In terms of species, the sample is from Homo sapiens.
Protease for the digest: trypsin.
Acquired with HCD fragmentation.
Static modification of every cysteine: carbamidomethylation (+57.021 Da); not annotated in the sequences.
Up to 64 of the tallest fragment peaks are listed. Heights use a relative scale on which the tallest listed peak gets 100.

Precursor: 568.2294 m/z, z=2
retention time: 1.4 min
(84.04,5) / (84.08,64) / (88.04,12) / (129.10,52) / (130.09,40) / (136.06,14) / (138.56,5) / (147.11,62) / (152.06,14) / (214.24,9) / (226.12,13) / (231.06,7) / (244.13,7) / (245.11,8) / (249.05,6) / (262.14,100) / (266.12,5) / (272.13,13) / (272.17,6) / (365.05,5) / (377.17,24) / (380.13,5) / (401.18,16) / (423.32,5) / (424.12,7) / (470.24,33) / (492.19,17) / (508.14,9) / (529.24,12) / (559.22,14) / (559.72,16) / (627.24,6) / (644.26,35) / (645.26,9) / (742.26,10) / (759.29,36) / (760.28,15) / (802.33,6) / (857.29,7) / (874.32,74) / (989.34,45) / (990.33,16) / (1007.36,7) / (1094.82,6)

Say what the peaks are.
y2+ = 262.14; b7+ = 874.32; Imm-K-NH3 = 84.08; y1+ = 147.11; y1-H2O+ = 129.10; b8+ = 989.34; y1-NH3+ = 130.09; b6+ = 759.29; b5+ = 644.26; y3+ = 377.17; y4+ = 492.19; precursor-NH3++ = 559.72; b3+ = 401.18; precursor-H2O++ = 559.22; b2+ = 272.13; Imm-D = 88.04; b4+ = 529.24; b6-NH3+ = 742.26; y2-NH3+ = 245.11; internal-DD = 231.06; y2-H2O+ = 244.13; b7-NH3+ = 857.29; b5-NH3+ = 627.24; Imm-E-H2O = 84.04

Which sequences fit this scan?
- RDEQDDDDK 0.99

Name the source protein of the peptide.
Golgi phosphoprotein 3 (GOLPH3, Q9H4A6), residues 44 to 52.

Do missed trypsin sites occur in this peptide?
The chain stayed uncut after R1, which makes 1.

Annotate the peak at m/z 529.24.
m/z 529.24 corresponds to b4+, i.e. the first 4 residues (RDEQ), charge 1+.